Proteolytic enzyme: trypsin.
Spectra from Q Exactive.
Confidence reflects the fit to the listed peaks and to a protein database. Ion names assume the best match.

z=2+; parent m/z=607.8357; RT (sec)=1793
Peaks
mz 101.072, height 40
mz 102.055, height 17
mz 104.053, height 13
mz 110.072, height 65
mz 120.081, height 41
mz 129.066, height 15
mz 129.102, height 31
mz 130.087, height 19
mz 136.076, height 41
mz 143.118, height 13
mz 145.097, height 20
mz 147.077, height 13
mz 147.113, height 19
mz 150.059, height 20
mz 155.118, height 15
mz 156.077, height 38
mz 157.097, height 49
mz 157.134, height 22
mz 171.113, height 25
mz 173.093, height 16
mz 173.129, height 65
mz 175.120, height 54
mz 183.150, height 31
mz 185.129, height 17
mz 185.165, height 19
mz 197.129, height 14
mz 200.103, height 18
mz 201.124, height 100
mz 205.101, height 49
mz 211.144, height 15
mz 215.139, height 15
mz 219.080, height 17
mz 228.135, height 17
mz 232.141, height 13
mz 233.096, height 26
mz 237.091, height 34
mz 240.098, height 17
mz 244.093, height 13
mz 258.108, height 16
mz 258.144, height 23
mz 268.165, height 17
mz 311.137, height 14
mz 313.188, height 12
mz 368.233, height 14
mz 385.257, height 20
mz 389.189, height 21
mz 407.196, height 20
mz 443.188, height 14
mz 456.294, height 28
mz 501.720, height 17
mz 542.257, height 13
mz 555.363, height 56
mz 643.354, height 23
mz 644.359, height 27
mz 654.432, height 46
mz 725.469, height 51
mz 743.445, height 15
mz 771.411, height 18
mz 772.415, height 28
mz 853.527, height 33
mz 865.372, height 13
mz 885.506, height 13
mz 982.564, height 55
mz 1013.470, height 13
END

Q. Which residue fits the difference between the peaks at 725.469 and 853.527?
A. The match is glutamine (Q): gap 128.058, residue mass 128.059.

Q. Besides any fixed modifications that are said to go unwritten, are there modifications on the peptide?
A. None to report.

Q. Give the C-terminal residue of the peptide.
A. Arginine (R)

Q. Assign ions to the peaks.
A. y1 +R = 175.120, y3 +PL = 385.257, y4 +A = 456.294, y5 +V = 555.363, y6 +V = 654.432, y7 +A = 725.469, y8 +Q = 853.527, y9 +E = 982.564, b2 +TM = 233.096, y3-NH3 = 368.233, a2 = 205.101, int(VAP) = 268.165, Imm-Q = 101.072, Imm-E = 102.055, Imm-M = 104.053

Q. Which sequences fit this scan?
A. TMEQAVVAPLR (99%)

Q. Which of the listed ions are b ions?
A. b2.

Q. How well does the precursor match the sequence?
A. With a calculated m/z of 607.8317, the error comes to +6.5 ppm.

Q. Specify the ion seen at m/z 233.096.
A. m/z 233.096 is b2: the first 2 residues (TM), charge 1+.